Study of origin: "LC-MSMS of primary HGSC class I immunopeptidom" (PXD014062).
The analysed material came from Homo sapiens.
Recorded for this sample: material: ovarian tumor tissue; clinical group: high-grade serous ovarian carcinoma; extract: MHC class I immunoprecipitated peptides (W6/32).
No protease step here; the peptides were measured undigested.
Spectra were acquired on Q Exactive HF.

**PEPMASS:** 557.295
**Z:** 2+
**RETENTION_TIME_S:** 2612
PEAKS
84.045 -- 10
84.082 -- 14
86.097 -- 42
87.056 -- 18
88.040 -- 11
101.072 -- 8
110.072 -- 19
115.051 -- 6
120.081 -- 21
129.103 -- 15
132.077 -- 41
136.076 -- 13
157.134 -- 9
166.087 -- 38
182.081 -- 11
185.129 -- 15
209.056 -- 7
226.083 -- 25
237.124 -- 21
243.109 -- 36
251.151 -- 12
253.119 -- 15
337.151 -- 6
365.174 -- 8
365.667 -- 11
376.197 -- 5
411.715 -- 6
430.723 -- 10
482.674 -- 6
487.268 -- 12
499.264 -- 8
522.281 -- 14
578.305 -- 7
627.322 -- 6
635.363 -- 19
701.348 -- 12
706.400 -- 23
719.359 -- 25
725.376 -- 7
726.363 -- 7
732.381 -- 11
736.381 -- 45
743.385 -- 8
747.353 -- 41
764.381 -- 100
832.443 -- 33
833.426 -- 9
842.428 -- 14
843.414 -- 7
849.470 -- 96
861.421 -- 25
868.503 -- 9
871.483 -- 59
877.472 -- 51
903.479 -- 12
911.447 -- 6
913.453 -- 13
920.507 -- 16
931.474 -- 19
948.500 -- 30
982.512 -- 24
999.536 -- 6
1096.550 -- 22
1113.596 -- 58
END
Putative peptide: NQKQQHLAF
Estimated confidence: very strong, 99%
Could also be: none
Chemical formula: C49H76N16O14
Theoretical neutral mass: 1112.5727 Da
Matched intensity: 60%
Cleavages seen: 8 of 8
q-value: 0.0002
Source protein: Pre-rRNA-processing protein TSR1 homolog (TSR1, Q2NL82)
Protein positions: 238-246
Protein's organism: Homo sapiens
Observed mass: 1112.575 Da
Stretches of unproven order: none
Peak identities: 166.087 is y1; 237.124 is y2; 487.268 is y4; 743.385 is y6; 871.483 is y7; 999.536 is y8; 243.109 is b2; 499.264 is b4; 627.322 is b5; 764.381 is b6; 877.472 is b7; 948.500 is b8; 726.363 is y6-NH3; 982.512 is y8-NH3; 226.083 is b2-NH3; 747.353 is b6-NH3; 430.723 is b7-NH3 2+; 931.474 is b8-NH3; 87.056 is a1; 849.470 is a7; 920.507 is a8; 157.134 is int LA-CO; 185.129 is int LA; 251.151 is int HL; 522.281 is int KQQH; 84.045 is imm. Q-NH3; 84.082 is imm. K-NH3; 86.097 is imm. L/I; 101.072 is imm. Q; 110.072 is imm. H; 120.081 is imm. F